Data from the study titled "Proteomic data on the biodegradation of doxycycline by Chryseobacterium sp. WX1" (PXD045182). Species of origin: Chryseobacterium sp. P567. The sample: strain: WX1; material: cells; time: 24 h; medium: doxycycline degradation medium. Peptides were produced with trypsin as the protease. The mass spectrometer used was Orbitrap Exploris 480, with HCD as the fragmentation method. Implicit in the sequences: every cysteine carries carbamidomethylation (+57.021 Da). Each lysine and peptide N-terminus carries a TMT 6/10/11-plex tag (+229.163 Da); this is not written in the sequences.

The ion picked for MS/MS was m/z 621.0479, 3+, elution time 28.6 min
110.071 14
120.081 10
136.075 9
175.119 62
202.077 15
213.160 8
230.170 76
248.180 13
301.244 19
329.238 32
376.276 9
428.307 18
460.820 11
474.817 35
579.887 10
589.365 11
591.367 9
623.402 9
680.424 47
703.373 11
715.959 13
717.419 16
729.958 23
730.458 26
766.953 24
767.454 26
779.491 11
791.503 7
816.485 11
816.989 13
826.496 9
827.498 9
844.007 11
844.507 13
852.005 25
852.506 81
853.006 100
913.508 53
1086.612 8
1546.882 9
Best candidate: VVYKPISNVVER
Match probability: 0.99
Next best: -
Modifications: only the fixed ones | Elemental formula: C80[13C]8H147N19[15N]2O22 | Calculated monoisotopic mass: 1860.1239 Da | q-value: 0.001 | Source protein: histidine kinase (EU348_12425, A0A411DNK1) | Location: 178-189 | Neutral mass: 1860.122 Da | Order not fixed by the main ion series: P5-I6
Fragment ions: imm Y = 136.08, y1 = 175.12, cleaved tag = 230.17, a1 = 301.24, b1 = 329.24, b2 = 428.31, b4^2 = 474.82, b6^2 = 579.89, b3 = 591.37, b7^2 = 623.40, b8^2 = 680.42, y6 = 703.37, y10^2 = 717.42, b9^2 = 729.96, b9^2 13C = 730.46, y11^2 = 766.95, y11^2 13C = 767.45, b10^2 = 779.49, b11^2 = 844.01, b11^2 13C = 844.51, y8 = 913.51